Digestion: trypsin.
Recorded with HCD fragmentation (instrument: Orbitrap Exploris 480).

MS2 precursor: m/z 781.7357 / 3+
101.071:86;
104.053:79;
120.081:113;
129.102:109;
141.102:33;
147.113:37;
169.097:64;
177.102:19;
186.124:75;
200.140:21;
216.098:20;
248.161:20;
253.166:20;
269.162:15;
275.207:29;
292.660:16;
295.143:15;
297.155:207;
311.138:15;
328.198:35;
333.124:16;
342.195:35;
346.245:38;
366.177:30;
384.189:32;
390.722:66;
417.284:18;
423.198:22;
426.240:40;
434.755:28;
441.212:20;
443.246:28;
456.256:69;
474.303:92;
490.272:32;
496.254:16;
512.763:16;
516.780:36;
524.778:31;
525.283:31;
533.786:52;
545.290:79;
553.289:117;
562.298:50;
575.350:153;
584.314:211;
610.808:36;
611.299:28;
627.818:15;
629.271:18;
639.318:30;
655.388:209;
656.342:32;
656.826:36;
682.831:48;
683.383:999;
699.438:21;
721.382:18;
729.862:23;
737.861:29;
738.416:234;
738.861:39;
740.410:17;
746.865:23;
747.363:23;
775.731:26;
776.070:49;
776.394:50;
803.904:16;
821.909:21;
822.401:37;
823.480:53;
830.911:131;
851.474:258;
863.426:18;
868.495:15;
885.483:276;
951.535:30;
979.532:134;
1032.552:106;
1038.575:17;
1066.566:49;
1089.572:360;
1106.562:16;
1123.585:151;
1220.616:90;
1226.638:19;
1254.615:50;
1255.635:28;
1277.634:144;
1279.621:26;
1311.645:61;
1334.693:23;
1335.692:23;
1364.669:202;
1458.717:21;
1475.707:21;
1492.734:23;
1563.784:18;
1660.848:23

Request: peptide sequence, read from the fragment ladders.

The precursor's neutral mass is 2342.185 Da, given m/z 781.7357 and charge 3+.

y ladder as read from the C-terminus, with water plus a proton (19.018) as the base:
y1 147.113: +128.095 = K
y2 275.207: +128.094 = K
y3 346.245: +71.038 = A
y4 417.284: +71.039 = A
y5 474.303: +57.019 = G
y6 575.350: +101.047 = T
y7 738.416: +163.066 = Y
y8 885.483: +147.067 = F
y9 1032.552: +147.069 = F
y10 1089.572: +57.020 = G
y11 1220.616: +131.044 = M
y12 1277.634: +57.018 = G
y13 1364.669: +87.035 = S
y14 1492.734: +128.065 = Q
Last y -> MH+ (whole peptide): 850.46 = residues left unassigned

Take a proton (1.007) as the start and read the b series from the N-terminus:
b(n) 456.256: +455.249 = residues left unassigned
b(n) 584.314: +128.058 = Q
b(n) 683.383: +99.069 = V
b(n) 851.474: +168.091 = a gap that may be A + P (this step gives no order)
b(n) 979.532: +128.058 = Q
b(n) 1066.566: +87.034 = S
b(n) 1123.585: +57.019 = G
b(n) 1254.615: +131.030 = M
b(n) 1311.645: +57.030 = G
b(n) 1458.717: +147.072 = F

Sequence with mass gaps: <gap 455.249>QV<gap 168.091>QSGMGFFYTGAAKK.

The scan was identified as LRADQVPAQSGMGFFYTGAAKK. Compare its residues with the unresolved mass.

455.249 Da is LRAD, whose residues add up to 455.249.
168.091 Da is PA, whose residues add up to 168.090.
Its calculated mass is 2342.184 Da, and the precursor gives 2342.185.

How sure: 99%
Assigned peaks: {"b_6": 683.383, "y_10": 1089.572, "y_8": 885.483, "b_8": 851.474, "y_7": 738.416, "b_5": 584.314, "a_6": 655.388, "int. PAQ": 297.155, "y_13": 1364.669, "y_6": 575.350, "b_11": 1123.585, "y_12": 1277.634, "b_9": 979.532, "y_16++": 830.911, "b_11-H2O++": 553.289, "immonium F": 120.081, "y_1-H2O": 129.102, "y_9": 1032.552, "y_5": 474.303, "y_11": 1220.616, "immonium Q": 101.071, "immonium M": 104.053, "y_10++": 545.290, "b_4": 456.256, "b_7++": 390.722, "int. PA": 169.097, "b_13": 1311.645, "a_8": 823.480, "b_10++": 533.786, "b_12": 1254.615, "b_11++": 562.298, "b_10": 1066.566, "parent-H2O+++ iso1": 776.070, "y_13++": 682.831, "b_8++": 426.240, "y_3": 346.245, "y_1": 147.113, "y_16-NH3++": 822.401, "y_11++": 610.808, "y_9++": 516.780, "b_6++": 342.195, "int. GAAK": 328.198, "int. PA-CO": 141.102, "int. PAQS": 384.189, "b_9++": 490.272, "b_10-H2O++ iso1": 525.283, "b_10-H2O++": 524.778, "y_12++": 639.318, "a_9": 951.535, "y_14-H2O++": 737.861, "y_2": 275.207, "y_8++": 443.246, "parent-H2O+++": 775.731, "b_14++": 729.862, "y_14++ iso1": 747.363, "y_14++": 746.865, "y_14": 1492.734, "b_14": 1458.717, "int. AK": 200.140, "y_16-H2O++": 821.909, "y_14-NH3": 1475.707, "int. PAQSG": 441.212, "int. QS": 216.098, "b_2-NH3": 253.166, "a_12": 1226.638, "y_4": 417.284, "y_7-NH3": 721.382, "a_10": 1038.575, "b_11-NH3": 1106.562, "int. SGMG": 333.124, "b_5++": 292.660, "int. FF": 295.143, "int. FY": 311.138, "b_12++": 627.818}